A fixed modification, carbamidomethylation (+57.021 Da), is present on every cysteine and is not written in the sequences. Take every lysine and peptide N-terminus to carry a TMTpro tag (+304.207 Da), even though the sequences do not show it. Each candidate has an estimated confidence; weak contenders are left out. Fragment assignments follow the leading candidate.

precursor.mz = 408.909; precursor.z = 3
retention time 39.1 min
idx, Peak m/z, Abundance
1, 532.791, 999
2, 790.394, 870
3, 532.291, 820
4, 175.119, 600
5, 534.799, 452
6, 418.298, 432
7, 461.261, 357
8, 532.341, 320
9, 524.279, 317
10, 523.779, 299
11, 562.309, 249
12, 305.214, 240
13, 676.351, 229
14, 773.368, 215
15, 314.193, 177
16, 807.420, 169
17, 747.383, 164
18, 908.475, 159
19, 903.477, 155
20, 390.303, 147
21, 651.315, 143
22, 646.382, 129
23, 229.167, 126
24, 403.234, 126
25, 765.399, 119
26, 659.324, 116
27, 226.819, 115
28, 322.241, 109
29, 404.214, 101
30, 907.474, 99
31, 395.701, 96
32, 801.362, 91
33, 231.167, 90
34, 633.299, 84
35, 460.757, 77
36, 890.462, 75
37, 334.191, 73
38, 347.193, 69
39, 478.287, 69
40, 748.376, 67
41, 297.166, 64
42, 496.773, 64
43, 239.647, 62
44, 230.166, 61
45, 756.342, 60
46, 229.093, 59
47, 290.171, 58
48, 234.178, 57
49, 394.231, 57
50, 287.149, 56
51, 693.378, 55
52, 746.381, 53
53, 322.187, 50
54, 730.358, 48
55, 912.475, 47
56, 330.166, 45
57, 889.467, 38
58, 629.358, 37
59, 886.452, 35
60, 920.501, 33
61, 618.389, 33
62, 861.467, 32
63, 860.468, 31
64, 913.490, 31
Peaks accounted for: 790.394 [y(6)-NH3], 175.119 [y(1)], 418.298 [b(1)], 461.261 [y(3)-NH3], 532.341 [b(2)], 562.309 [y(4)-NH3], 305.214 [tag ion], 676.351 [y(5)-NH3], 314.193 [y(2)-NH3], 807.420 [y(6)], 390.303 [a(1)], 646.382 [b(3)], 403.234 [p-NH3+++], 404.214 [y(6)++], 395.701 [y(6)-NH3++], 347.193 [y(5)++], 478.287 [y(3)], 239.647 [y(3)++], 229.093 [int NN], 290.171 [y(4)++], 693.378 [y(5)], 629.358 [b(3)-NH3], 618.389 [a(3)]
Hits:
* INNTFRR	firm
Mods: only the fixed ones
Formula: C47[13C]7H90N16[15N]2O14
Intensity explained: 45%
Cleavages seen: 5 of 6
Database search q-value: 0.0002
Residues the ladder does not order: F5-R6

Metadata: Enzyme: trypsin. Mass spectrometer: Orbitrap Fusion Lumos.